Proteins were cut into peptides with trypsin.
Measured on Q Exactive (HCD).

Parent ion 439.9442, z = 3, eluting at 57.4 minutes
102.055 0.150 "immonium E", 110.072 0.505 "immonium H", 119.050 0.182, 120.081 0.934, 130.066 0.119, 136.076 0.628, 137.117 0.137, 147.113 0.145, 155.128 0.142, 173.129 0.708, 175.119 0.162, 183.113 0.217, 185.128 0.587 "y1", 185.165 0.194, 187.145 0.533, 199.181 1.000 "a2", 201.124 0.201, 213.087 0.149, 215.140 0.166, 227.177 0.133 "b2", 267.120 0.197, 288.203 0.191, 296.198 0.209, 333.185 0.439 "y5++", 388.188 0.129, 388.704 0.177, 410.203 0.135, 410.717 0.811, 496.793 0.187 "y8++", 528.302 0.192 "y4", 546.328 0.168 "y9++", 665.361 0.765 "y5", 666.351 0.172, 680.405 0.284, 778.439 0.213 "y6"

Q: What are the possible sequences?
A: ILVTLLHTLER(+10)
Match probability: 99%